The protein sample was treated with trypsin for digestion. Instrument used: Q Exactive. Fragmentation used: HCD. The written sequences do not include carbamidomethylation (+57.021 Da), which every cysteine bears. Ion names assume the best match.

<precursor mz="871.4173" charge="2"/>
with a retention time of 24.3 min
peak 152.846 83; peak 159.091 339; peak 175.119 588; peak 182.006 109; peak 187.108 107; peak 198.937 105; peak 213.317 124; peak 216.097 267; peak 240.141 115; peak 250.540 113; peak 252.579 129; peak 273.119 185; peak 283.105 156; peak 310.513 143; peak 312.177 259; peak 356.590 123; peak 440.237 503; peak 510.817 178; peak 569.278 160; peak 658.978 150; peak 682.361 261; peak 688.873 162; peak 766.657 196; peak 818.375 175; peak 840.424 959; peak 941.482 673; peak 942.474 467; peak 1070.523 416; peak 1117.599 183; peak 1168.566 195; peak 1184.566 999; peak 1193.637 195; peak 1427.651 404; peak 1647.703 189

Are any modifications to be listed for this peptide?
No, nothing to report.

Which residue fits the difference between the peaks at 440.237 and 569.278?
The step is 129.041; glutamate (E) has residue mass 129.043 and matches it.

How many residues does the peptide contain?
Number of residues: 15.

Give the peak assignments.
175.119 y1 +R
312.177 y2 +H
440.237 y3 +Q
569.278 y4 +E
682.361 y5 +L
840.424 y7 +GT
941.482 y8 +T
1070.523 y9 +E
1184.566 y10 +N
1427.651 y12 +GW
187.108 b2 +VS
216.097 int(SQ)
273.119 int(SQG)
159.091 imm(W)

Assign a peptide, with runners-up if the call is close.
* VSQGWNETGTLEQHR - 99%

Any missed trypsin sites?
It has none.

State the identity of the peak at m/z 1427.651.
The peak at m/z 1427.651 comes from y12, that is, the last 12 residues (GWNETGTLEQHR), charge 1+.

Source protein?
N(6)-hydroxylysine O-acetyltransferase (MMYC01_202533, A0A175W7R5), residues 272 to 286.

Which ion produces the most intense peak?
m/z: 1184.566 | Ion: y10 | Description: the last 10 residues (NETGTLEQHR), charge 1+